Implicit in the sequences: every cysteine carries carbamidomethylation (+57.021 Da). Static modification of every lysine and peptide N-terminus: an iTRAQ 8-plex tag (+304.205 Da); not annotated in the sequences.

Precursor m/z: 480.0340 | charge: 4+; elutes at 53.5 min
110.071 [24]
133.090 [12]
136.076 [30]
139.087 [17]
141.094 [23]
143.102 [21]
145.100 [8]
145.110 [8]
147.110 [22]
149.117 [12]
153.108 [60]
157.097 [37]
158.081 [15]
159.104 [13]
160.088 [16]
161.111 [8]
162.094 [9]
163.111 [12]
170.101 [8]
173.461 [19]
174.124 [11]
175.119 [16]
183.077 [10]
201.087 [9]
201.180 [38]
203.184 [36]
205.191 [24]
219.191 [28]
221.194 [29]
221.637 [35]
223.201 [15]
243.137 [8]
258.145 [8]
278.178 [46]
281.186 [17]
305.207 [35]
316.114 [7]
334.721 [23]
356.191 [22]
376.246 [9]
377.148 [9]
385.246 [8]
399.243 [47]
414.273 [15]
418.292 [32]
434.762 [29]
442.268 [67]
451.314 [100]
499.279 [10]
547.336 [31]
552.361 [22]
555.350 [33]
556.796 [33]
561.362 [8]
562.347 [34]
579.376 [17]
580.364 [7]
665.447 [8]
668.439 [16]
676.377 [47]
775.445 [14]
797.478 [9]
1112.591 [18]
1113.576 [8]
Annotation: 451.31 = y1 +K; 579.38 = y2 +Q; 442.27 = b1 +H; 221.64 = b1++; 555.35 = b2 +L; 278.18 = b2++; 668.44 = b3 +L; 334.72 = b3++; 797.48 = b4 +E; 399.24 = b4++; 434.76 = b5++ +A; 499.28 = b6++ +E; 1112.59 = b7 +D; 556.80 = b7++; 561.36 = y2-H2O; 562.35 = y2-NH3; 414.27 = a1; 316.11 = internal AED; 110.07 = imm(H)
ID: HLLEAEDLLQK, high, 99%
Modified residues: only the fixed ones
Formula: C72[13C]14H145N21[15N]2O25
Monoisotopic mass: 1916.1192 Da
Backbone bonds with an ion: 9 of 10
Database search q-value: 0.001
Precursor neutral mass: 1916.107 Da
Residues the ladder does not order: none

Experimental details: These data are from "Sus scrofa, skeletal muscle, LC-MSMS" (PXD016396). The sample comes from Sus scrofa domesticus. Sample conditions: run type: fraction series; strain: Duroc x Landrace x Large White crossbred; material: longissimus dorsi skeletal muscle; multiplexed diets: control (1.31% lysine), lysine deficiency (0.83% lysine), lysine rescue, pooled reference; fraction: 12. Protein cleavage by trypsin. The mass spectrometer used was Orbitrap Fusion, with HCD as the fragmentation method.